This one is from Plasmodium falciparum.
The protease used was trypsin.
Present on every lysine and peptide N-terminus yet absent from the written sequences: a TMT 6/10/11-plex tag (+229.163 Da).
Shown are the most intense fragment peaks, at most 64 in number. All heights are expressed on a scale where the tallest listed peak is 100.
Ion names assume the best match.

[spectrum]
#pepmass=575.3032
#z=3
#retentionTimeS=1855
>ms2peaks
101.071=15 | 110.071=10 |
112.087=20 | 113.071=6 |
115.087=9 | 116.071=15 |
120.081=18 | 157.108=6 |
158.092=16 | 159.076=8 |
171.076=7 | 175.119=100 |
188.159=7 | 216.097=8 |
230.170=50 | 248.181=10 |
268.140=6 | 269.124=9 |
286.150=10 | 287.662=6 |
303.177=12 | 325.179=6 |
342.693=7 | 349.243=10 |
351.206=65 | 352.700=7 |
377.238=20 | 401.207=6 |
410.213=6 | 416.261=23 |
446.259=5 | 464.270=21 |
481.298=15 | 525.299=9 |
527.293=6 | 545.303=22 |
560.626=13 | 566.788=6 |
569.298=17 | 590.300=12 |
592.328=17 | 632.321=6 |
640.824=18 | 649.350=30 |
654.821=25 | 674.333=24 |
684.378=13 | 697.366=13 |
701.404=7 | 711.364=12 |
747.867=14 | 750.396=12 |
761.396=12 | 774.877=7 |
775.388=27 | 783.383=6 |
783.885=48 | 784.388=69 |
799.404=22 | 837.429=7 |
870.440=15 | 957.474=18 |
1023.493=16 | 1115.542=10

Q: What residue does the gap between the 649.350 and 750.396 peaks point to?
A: The residue matching the gap of 101.046 is threonine (T), residue mass 101.048.

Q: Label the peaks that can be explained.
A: 175.119 y1 +R, 303.177 y2 +Q, 416.261 y3 +I, 545.303 y4 +E, 701.404 y5 +R, 351.206 y5++, 566.788 y10++, 674.333 y12++ +SQ, 377.238 b1 +F, 464.270 b2 +S, 592.328 b3 +Q, 649.350 b4 +G, 750.396 b5 +T, 837.429 b6 +S, 1023.493 b8 +AD, 590.300 b9++ +R, 654.821 b10++ +E, 711.364 b11++ +I, 775.388 b12++ +Q, 157.108 y1-H2O, 158.092 y1-NH3, 286.150 y2-NH3, 527.293 y4-H2O, 684.378 y5-NH3, 342.693 y5-NH3++, 799.404 y6-NH3, 870.440 y7-NH3, 957.474 y8-NH3, 1115.542 y10-NH3, 446.259 b2-H2O, 632.321 b4-NH3, 349.243 a1, 569.298 precursor-H2O+++, 159.076 internal GT, 216.097 internal SQ, 101.071 immonium Q, 112.087 immonium R-NH3, 120.081 immonium F, 230.170 cleaved tag

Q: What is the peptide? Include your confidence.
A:
#1 FSQGTSADREIQR | high

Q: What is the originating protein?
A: 26S protease regulatory subunit 10B, putative (PF3D7_1306400, Q8IEQ1), residues 247 to 259.

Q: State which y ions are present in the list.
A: y1, y2, y3, y4, y5, y10 and y12.

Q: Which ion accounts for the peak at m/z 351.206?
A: You are looking at y5++ at m/z 351.206, which corresponds to the last 5 residues (REIQR), charge 2+.